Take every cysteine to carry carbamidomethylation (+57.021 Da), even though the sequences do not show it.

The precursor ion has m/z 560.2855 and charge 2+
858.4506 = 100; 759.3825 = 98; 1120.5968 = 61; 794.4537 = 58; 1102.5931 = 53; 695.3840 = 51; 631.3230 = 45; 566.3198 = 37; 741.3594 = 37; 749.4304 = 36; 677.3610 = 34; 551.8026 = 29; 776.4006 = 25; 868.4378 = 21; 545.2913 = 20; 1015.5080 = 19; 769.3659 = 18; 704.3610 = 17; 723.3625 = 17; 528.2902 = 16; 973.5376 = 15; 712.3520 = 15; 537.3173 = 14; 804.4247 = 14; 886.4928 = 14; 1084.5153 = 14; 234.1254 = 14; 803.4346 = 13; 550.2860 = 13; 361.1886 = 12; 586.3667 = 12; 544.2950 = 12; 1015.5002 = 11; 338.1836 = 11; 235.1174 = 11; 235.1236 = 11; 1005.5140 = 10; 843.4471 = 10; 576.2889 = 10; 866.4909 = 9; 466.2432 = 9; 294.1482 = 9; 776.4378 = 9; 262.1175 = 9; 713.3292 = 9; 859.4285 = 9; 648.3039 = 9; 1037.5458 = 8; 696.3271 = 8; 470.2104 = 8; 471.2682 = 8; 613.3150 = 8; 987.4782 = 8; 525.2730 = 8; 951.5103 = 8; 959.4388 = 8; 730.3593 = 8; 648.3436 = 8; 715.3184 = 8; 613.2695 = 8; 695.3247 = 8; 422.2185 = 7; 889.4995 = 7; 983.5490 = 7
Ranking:
- NFVQSHLM(+15.99)K (prob. 99%)
Chemical formula: C49H78N14O14S; Observed mass: 1118.556 Da
Ion assignments: 294.1482 y2, 544.2950 y4, 631.3230 y5, 759.3825 y6, 858.4506 y7, 1005.5140 y8, 262.1175 b2, 361.1886 b3, 576.2889 b5, 713.3292 b6, 613.3150 y5-H2O, 695.3840 y6-CH4SO, 741.3594 y6-H2O, 794.4537 y7-CH4SO, 695.3247 b6-H2O, 234.1254 a2, 338.1836 internal SHL, 466.2432 internal QSHL

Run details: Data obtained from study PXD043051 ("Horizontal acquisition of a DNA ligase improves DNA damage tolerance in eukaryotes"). The material is from Adineta vaga. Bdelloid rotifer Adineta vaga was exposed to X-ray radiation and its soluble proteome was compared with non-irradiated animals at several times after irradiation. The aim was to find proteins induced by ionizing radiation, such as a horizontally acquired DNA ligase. Experimental condition: material: whole animal soluble protein extract. The proteins underwent trypsin digestion. The mass spectrometer used for acquisition was timsTOF Pro.